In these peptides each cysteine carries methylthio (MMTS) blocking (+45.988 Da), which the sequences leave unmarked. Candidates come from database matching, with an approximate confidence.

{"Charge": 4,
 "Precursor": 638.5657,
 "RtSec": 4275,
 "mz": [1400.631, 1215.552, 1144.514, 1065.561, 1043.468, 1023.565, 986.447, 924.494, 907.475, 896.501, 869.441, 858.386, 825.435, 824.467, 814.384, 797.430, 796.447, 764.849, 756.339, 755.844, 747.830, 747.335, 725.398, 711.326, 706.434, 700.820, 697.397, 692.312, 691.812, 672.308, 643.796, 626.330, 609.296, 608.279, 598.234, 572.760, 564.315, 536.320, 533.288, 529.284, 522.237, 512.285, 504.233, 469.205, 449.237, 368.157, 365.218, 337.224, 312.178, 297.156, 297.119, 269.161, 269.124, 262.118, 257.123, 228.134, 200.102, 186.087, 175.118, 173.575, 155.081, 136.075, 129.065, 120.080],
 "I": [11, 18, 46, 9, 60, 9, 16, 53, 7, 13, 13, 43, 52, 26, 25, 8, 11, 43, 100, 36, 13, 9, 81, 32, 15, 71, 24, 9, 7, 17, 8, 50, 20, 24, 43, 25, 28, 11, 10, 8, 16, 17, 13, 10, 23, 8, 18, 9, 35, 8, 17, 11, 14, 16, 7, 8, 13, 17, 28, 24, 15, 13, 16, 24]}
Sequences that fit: {"AGAPPGLFNVVQGGAATGQFLCHHR": "high, 99%"}
Chemical formula: C112H171N35O30S2
Calculated mass: 2550.2373 Da
Mass error: -1.4 ppm
Matched intensity: 70%
Bond coverage: 18 of 24
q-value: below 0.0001
Protein: 4-trimethylaminobutyraldehyde dehydrogenase (Aldh9a1, Q9JLJ2)
Location: 199-223
Protein's organism: Mus musculus
Precursor neutral mass: 2550.234 Da
Fragment matches: 756.339 y14-NH3++ | 700.820 y13++ | 1043.468 y8+ | 924.494 b10+ | 626.330 internal PPGLFN | 1144.514 y9+ | 598.234 y4+ | 858.386 y6+ | 764.849 y14++ | 755.844 y14-H2O++ | 312.178 y2+ | 564.315 b7+ | 175.118 y1+ | 814.384 y15++ | 572.760 y9++ | 120.080 imm. F | 608.279 y10++ | 449.237 y3+ | 365.218 internal PPGL | 1215.552 y10+ | 512.285 internal PPGLF | 186.087 internal QG | 672.308 y12++ | 522.237 y8++ | 986.447 y7+ | 262.118 internal FN | 129.065 b2+ | 155.081 internal PG | 200.102 b3+ | 896.501 a10+ | 1400.631 y13+ | 536.320 a7+ | 269.161 a4+ | 692.312 y13-NH3++ | 1023.565 b11+ | 228.134 internal VQ | 643.796 y11++ | 297.156 b4+ | 691.812 y13-H2O++ | 907.475 b10-NH3+ | 257.123 internal GGAA

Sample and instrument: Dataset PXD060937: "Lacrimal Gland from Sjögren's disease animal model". The sample is from Mus musculus. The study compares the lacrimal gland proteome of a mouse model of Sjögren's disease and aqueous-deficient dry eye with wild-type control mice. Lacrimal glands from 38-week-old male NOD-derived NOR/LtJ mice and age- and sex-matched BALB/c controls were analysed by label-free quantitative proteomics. Sample conditions: material: lacrimal gland; strain: BALB/c; health: healthy control; time: 38 weeks of age; extract: urea lysate, S-Trap tryptic digest. Cleaved with trypsin. Fragmentation by HCD; spectra measured on Orbitrap Fusion ETD.